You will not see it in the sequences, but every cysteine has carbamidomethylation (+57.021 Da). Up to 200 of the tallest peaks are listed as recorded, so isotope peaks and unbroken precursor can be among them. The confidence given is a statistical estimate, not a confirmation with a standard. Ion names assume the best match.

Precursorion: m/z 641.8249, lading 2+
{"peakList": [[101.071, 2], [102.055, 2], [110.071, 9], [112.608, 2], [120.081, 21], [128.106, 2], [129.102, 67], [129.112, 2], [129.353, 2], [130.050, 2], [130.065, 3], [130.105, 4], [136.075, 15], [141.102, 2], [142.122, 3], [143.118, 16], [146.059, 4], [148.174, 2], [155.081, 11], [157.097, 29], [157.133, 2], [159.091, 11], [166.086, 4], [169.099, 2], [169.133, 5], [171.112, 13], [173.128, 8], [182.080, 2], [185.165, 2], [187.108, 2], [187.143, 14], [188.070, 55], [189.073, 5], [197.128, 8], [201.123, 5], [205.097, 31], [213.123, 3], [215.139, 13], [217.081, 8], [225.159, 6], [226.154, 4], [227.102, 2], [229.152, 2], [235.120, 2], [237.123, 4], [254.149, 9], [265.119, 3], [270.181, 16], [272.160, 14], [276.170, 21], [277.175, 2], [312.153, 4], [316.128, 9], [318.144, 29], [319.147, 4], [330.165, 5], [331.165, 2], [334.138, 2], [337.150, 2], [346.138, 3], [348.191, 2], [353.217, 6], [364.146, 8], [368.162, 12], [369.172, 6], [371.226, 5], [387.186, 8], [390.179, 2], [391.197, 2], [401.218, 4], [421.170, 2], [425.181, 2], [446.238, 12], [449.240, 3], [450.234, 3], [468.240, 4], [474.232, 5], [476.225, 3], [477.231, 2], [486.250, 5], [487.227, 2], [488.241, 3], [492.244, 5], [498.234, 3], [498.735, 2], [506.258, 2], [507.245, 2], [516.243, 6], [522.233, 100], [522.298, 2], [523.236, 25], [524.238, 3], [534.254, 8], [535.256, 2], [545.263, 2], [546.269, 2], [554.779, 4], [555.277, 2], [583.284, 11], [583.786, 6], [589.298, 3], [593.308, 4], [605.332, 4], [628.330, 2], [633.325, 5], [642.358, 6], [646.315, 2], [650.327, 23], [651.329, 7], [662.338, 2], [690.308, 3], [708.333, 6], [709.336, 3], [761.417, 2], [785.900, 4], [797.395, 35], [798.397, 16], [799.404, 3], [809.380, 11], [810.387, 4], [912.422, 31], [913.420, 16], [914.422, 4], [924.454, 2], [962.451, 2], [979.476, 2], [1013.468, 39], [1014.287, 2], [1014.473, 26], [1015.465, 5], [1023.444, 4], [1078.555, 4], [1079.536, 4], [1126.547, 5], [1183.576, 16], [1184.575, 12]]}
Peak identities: 120.081 -> immonium F, 129.102 -> a2+, 136.075 -> immonium Y, 143.118 -> internal GL-CO, 155.081 -> internal PG, 157.097 -> b2+, 159.091 -> immonium W, 171.112 -> internal GL, 187.143 -> internal LT-CO, 197.128 -> internal LT-H2O, 205.097 -> y1+, 215.139 -> internal LT, 217.081 -> internal TD, 226.154 -> internal KP, 254.149 -> internal GLT-H2O, 270.181 -> b3+, 272.160 -> internal GLT, 276.170 -> internal FK, 277.175 -> internal FK 13C, 312.153 -> internal LTD-H2O, 318.144 -> internal PGY, 319.147 -> internal PGY 13C, 330.165 -> internal LTD, 331.165 -> internal LTD 13C, 346.138 -> internal TDF-H2O, 353.217 -> b4-H2O+, 364.146 -> internal TDF, 368.162 -> y2+, 371.226 -> b4+, 387.186 -> internal GLTD, 391.197 -> internal DFK, 425.181 -> y3+, 446.238 -> internal KPGY, 449.240 -> b9-H2O++, 468.240 -> b5-H2O+, 477.231 -> internal LTDF, 486.250 -> b5+, 492.244 -> internal TDFK, 498.234 -> y8-H2O++, 498.735 -> y8-H2O++ 13C, 522.233 -> y4+, 523.236 -> y4+ 13C, 524.238 -> y4+ 13C2, 554.779 -> y9-H2O++, 555.277 -> y9-H2O++ 13C, 583.284 -> y10-H2O++, 583.786 -> y10-H2O++ 13C, 605.332 -> a6+, 633.325 -> b6+, 650.327 -> y5+, 651.329 -> y5+ 13C, 761.417 -> b7+, 797.395 -> y6+, 798.397 -> y6+ 13C, 799.404 -> y6+ 13C2, 912.422 -> y7+, 913.420 -> y7+ 13C, 914.422 -> y7+ 13C2, 1013.468 -> y8+, 1014.473 -> y8+ 13C, 1078.555 -> b10+, 1126.547 -> y9+, 1183.576 -> y10+, 1184.575 -> y10+ 13C
Candidate sequences:
- VGLTDFKPGYW, probability 99%
Elemental formula: C63H87N13O16
Error: -3.2 ppm
Explained intensity: 74%
Bonds covered: 10 of 10
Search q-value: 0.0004
Protein: Tubulin-folding cofactor B (TBCB, Q99426)
Protein's organism: Homo sapiens
Measured neutral mass: 1281.635 Da

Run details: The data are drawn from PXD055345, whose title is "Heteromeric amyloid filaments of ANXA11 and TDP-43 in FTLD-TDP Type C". Organism(s): Homo sapiens. Recorded for this sample: material: prefrontal cortex, sarkosyl-insoluble filament extract; clinical group: FTLD-TDP type C; extract: sarkosyl-insoluble, chymotrypsin digest; fraction: 5. Protease for the digest: chymotrypsin. Note that the data were acquired on Q Exactive Plus with HCD fragmentation.